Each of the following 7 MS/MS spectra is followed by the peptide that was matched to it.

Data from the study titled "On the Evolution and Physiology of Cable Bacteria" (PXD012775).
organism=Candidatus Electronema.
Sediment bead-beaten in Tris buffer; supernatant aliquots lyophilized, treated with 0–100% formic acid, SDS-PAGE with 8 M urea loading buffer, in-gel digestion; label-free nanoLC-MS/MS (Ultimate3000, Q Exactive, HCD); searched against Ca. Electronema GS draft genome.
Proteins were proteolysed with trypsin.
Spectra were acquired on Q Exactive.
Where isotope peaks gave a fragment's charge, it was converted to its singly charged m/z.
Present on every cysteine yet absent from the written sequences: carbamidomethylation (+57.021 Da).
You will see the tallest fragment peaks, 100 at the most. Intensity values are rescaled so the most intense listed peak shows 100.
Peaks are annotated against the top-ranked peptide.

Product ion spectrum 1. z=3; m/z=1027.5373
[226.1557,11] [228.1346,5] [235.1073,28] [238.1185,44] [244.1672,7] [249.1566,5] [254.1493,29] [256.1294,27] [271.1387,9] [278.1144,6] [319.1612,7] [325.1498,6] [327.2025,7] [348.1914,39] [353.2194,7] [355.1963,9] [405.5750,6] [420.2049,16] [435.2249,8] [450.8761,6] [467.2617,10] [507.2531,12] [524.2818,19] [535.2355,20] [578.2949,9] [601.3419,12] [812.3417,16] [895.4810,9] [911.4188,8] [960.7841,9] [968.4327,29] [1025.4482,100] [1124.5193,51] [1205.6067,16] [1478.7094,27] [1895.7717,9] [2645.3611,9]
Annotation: y10+ (1025.4482); y11+ (1124.5193); PAS-H2O internal (238.1185); b3+ (348.1914); y9+ (968.4327); PGV internal (254.1493); b2+ (235.1073); PAS internal (256.1294); y15+ (1478.7094); y5+ (535.2355); PGVVNG internal (524.2818); y7+ (812.3417); y4+ (420.2049); PGVVN internal (467.2617); PASV internal (355.1963); VNG internal (271.1387); LYTG internal (435.2249); y3+ (319.1612); PGVV internal (353.2194); NY internal (278.1144)
Ranked matches:
#1 YALLYTGLIPGVVNGAPASVVGGVNYDTDGK, strong, 90%

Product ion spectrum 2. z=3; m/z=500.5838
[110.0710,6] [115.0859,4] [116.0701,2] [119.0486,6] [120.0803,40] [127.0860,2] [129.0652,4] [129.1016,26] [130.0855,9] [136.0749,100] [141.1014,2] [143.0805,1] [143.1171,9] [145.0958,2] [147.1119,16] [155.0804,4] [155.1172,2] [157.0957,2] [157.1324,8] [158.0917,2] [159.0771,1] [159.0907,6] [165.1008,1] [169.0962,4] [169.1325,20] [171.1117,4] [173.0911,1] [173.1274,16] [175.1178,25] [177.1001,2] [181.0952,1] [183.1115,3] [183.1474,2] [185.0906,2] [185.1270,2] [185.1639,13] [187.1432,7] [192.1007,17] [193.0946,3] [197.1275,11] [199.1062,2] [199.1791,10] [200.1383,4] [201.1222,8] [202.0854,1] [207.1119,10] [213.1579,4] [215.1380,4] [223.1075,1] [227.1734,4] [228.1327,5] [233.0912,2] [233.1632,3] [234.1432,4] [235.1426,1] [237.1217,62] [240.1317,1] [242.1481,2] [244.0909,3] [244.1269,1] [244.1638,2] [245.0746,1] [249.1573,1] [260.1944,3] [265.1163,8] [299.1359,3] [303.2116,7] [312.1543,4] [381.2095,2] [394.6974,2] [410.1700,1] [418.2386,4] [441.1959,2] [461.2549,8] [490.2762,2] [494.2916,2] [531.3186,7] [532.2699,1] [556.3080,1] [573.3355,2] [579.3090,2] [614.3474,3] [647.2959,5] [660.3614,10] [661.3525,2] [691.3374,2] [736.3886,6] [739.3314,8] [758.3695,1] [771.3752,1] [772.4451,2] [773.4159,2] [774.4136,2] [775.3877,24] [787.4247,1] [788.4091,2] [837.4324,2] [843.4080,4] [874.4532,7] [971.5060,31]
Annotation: imm Y (136.0749); a2+ (237.1217); y8+ (971.5060); y1-H2O+ (129.1016); y6+ (775.3877); PV-CO internal (169.1325); y1+ (147.1119); PV internal (197.1275); y5+ (660.3614); y1-NH3+ (130.0855); b2+ (265.1163); y4+ (531.3186); y2+ (303.2116); y7+ (874.4532); TP-CO internal (171.1117); PVD internal (312.1543); y3+ (418.2386); PVDE internal (441.1959); TP internal (199.1062); DE internal (245.0746); b3-H2O+ (410.1700); TP-H2O internal (181.0952)
Ranked matches:
#1 TYYTPVDEIDRK, very strong, 99%

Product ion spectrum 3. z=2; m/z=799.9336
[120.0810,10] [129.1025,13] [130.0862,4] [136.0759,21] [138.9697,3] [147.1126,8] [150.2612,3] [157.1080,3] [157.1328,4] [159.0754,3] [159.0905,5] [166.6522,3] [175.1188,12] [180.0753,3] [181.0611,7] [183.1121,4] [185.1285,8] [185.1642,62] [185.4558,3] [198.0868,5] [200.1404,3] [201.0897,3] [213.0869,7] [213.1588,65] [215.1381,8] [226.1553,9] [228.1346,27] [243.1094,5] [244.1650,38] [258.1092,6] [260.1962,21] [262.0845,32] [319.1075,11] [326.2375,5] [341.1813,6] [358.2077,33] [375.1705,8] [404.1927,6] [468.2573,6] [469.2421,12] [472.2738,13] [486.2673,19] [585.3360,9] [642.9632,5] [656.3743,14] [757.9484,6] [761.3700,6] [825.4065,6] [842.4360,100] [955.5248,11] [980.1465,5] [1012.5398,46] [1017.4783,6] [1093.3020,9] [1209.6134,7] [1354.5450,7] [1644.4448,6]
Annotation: y8+ (842.4360); b2+ (213.1588); a2+ (185.1642); y10+ (1012.5398); y2+ (244.1650); y3+ (358.2077); NM[Oxidation] internal (262.0845); IN internal (228.1346); y4+ (486.2673); y6+ (656.3743); y1-H2O+ (129.1025); y4-NH3+ (469.2421); y9+ (955.5248); NM[Oxidation]G internal (319.1075); y2-H2O+ (226.1553); y5+ (585.3360); INM[Oxidation] internal (375.1705); y1+ (147.1126); y12-CH4SO+ (1209.6134); GEA internal (258.1092); y8-NH3+ (825.4065); y3-NH3+ (341.1813); y4-H2O+ (468.2573); QN internal (243.1094); y1-NH3+ (130.0862); IN-CO internal (200.1404)
Ranked matches:
#1 IVINM[Oxidation]GLGEAVQNPK, very strong, 99%

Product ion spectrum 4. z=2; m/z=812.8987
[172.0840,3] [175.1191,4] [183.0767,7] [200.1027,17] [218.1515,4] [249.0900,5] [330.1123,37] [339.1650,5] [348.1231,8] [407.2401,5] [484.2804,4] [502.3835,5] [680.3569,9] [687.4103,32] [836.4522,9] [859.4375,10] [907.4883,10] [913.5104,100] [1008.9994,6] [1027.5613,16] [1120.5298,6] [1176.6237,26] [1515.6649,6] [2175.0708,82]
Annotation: b3-H2O+ (330.1123); y12+ (1176.6237); AAG internal (200.1027); y9+ (907.4883); y8+ (836.4522); y6+ (680.3569); b3+ (348.1231); b2-H2O+ (183.0767); y2+ (218.1515)
Ranked matches:
#1 EAM[Oxidation]TPTAAGVADYLAK, strong, 90%

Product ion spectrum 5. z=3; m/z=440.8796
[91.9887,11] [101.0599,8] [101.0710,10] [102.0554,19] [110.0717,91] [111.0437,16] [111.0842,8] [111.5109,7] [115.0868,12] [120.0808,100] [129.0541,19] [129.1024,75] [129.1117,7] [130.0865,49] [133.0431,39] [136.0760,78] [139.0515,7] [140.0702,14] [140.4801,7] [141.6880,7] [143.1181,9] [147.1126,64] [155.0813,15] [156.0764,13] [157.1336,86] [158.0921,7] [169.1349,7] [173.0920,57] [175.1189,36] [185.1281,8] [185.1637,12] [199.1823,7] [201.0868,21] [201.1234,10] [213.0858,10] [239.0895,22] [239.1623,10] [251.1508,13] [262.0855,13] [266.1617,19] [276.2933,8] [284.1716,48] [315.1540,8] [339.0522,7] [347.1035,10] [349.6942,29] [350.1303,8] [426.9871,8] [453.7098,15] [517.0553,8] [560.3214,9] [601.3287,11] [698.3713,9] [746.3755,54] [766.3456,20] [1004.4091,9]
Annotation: imm H (110.0717); a2+ (157.1336); imm Y (136.0760); y1-H2O+ (129.1024); y1+ (147.1126); y6+ (746.3755); y1-NH3+ (130.0865); y2+ (284.1716); imm C(cam) (133.0431); imm E (102.0554); y2-H2O+ (266.1617); y7++ (453.7098); CGE internal (347.1035); y4+ (560.3214); b2+ (185.1281)
Ranked matches:
#1 LAETCGEYLHK, strong, 90%

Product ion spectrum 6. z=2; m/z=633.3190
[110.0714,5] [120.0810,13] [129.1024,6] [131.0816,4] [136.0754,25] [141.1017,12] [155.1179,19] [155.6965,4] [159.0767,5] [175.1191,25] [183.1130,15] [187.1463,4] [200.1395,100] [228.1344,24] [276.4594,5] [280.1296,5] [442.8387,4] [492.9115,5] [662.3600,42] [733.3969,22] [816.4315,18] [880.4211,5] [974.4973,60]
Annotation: a2+ (200.1395); y9-CH4SO+ (974.4973); y5+ (662.3600); imm Y (136.0754); y1+ (175.1191); b2+ (228.1344); y6+ (733.3969); y7-CH4SO+ (816.4315); y7+ (880.4211); SA internal (159.0767); SA-CO internal (131.0816)
Ranked matches:
#1 NISAM[Oxidation]APNLYR, strong, 95%

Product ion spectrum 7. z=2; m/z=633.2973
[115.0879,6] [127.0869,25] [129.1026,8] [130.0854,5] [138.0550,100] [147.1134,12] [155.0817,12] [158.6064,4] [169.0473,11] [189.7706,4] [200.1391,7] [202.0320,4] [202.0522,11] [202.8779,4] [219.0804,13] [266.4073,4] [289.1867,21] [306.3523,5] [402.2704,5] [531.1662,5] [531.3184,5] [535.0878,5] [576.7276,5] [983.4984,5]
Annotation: y3+ (289.1867); b2+ (219.0804); y1+ (147.1134); b2-CH4SO+ (155.0817); y1-H2O+ (129.1026); y2-H2O+ (200.1391); y5+ (531.3184); y1-NH3+ (130.0854); y4+ (402.2704)
Ranked matches:
#1 AM[Oxidation]GPSM[Oxidation]QEIAAK, strong, 90%